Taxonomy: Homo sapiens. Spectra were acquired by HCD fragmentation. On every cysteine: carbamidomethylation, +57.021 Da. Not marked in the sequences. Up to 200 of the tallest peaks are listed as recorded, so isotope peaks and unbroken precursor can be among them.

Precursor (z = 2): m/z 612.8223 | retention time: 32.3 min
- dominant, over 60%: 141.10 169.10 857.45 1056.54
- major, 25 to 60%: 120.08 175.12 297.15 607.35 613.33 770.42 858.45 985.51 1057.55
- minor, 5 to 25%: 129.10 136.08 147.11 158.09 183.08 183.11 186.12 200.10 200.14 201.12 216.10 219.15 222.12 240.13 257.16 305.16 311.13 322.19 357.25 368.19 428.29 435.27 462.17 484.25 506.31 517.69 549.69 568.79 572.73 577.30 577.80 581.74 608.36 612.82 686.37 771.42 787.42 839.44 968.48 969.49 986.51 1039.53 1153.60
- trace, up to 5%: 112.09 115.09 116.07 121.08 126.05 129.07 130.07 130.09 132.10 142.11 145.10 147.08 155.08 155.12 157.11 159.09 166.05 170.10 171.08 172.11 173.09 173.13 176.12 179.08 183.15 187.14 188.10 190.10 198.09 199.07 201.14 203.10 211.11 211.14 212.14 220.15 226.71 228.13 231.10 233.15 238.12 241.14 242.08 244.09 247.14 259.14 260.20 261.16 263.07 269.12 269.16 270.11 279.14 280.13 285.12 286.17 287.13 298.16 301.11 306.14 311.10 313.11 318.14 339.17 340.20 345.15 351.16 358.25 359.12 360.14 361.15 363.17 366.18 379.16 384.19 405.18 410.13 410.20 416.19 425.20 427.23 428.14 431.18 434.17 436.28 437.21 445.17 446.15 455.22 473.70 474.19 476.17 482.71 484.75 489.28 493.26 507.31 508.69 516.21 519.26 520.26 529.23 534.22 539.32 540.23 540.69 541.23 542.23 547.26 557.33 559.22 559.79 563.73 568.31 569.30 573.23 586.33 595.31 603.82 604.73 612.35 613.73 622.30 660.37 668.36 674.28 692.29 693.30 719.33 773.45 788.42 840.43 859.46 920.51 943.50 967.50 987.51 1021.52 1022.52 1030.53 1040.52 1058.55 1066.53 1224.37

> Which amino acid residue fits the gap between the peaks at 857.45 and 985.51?
The separation is 128.06, consistent with glutamine (Q) at residue mass 128.06.

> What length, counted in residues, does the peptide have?
Its length is 11 residues.

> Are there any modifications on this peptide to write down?
None.

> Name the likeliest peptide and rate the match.
APAQSYTALFR, 0.99

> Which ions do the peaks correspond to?
175.12 is y1; 322.19 is y2; 435.27 is y3; 506.31 is y4; 607.35 is y5; 770.42 is y6; 857.45 is y7; 985.51 is y8; 493.26 is y8^2; 1056.54 is y9; 1153.60 is y10; 577.30 is y10^2; 169.10 is b2; 240.13 is b3; 368.19 is b4; 455.22 is b5; 719.33 is b7; 157.11 is y1-H2O; 158.09 is y1-NH3; 305.16 is y2-NH3; 489.28 is y4-NH3; 839.44 is y7-H2O; 967.50 is y8-H2O; 968.48 is y8-NH3; 484.25 is y8-H2O^2; 568.79 is y10-NH3^2; 222.12 is b3-H2O; 351.16 is b4-NH3; 437.21 is b5-H2O; 141.10 is a2; 212.14 is a3; 340.20 is a4; 427.23 is a5; 612.82 is parent^2; 145.10 is int. TA-CO; 155.08 is int. TA-H2O; 172.11 is int. AQ-CO; 173.09 is int. TA; 188.10 is int. QS-CO; 198.09 is int. QS-H2O; 200.10 is int. AQ; 216.10 is int. QS; 261.16 is int. LF; 269.12 is int. AQS-H2O; 286.17 is int. TAL; 287.13 is int. AQS; 297.15 is int. PAQ; 361.15 is int. QSY-H2O; 379.16 is int. QSY; 384.19 is int. PAQS; 112.09 is Imm-R-NH3; 120.08 is Imm-F; 136.08 is Imm-Y; 121.08 is Imm-F+i; 142.11 is a2+i; 170.10 is b2+i; 176.12 is y1+i; 241.14 is b3+i; 298.16 is int. PAQ+i; 436.28 is y3+i; 484.75 is y8-H2O^2+i; 507.31 is y4+i; 569.30 is y10-NH3^2+i; 577.80 is y10^2+i; 608.36 is y5+i; 771.42 is y6+i; 840.43 is y7-H2O+i; 858.45 is y7+i; 859.46 is y7+2i; 969.49 is y8-NH3+i; 986.51 is y8+i; 987.51 is y8+2i; 1057.55 is y9+i; 1058.55 is y9+2i